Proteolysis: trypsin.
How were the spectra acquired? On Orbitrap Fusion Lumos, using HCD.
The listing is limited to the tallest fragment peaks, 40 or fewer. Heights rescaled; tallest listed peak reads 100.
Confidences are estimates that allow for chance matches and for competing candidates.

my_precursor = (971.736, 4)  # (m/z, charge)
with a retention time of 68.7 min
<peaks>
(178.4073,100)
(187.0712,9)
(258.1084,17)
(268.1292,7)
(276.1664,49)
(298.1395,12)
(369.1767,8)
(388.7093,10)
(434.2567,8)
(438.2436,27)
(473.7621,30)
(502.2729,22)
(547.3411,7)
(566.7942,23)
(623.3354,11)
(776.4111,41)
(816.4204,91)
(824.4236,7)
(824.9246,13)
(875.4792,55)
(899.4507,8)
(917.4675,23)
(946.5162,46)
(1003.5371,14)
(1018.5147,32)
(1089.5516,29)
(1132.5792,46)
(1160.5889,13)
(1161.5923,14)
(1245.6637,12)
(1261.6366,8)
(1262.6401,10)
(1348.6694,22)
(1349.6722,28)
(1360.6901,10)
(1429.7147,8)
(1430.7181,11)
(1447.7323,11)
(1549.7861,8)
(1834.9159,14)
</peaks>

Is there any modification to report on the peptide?
Yes (a TMTpro tag on the N-terminus).

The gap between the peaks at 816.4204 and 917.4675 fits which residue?
For a gap of 101.0471, the match is threonine (T), with residue mass 101.0477.

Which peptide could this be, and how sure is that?
1. (tmtpro)-EINDVAGEIDSVTSSGTAPSTTVSTAATTPGSAIDTR [99%]

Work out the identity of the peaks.
187.0712 -> int GE; 258.1084 -> int AGE; 276.1664 -> y2; 434.2567 -> b1; 547.3411 -> b2; 776.4111 -> b4; 816.4204 -> y8; 875.4792 -> b5; 899.4507 -> y9-H2O; 917.4675 -> y9; 946.5162 -> b6; 1003.5371 -> b7; 1018.5147 -> y10; 1089.5516 -> y11; 1132.5792 -> b8; 1160.5889 -> y12; 1161.5923 -> y12 M+1; 1245.6637 -> b9; 1261.6366 -> y13; 1262.6401 -> y13 M+1; 1348.6694 -> y14; 1349.6722 -> y14 M+1; 1360.6901 -> b10; 1429.7147 -> b11-H2O; 1430.7181 -> b11-H2O M+1; 1447.7323 -> b11

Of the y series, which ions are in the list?
y2, y8, y9, y10, y11, y12, y13 and y14.

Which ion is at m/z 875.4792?
The peak at m/z 875.4792 is the ion b5, which here means the first 5 residues (EINDV), charge 1+.